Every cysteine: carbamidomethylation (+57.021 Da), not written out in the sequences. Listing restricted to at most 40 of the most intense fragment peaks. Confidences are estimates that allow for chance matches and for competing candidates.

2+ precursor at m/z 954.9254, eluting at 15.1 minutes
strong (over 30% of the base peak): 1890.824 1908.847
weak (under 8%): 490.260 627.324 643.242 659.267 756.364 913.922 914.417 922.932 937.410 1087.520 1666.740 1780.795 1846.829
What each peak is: y4 (490.26), y5 +H (627.32), y6 +E (756.36), y9 +AM[+15.9949]L (1087.52), y14 (1666.74), y15 +N (1780.80), b6 (659.27), precursor (1908.85)
ID: QNTEGEYAM[+15.9949]LEHESVR, fairly high
PTMs: oxidation on M9; Elemental formula: C78H121N23O31S; Theoretical neutral mass: 1907.8320 Da; Mass error: +2.2 ppm; Bonds covered: 7 of 15; Measured neutral mass: 1907.836 Da; Order not fixed by the main ion series: T3-E6, A8-L10, E13-R16

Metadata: The peptides come from proteins digested with trypsin. Measured on timsTOF Pro.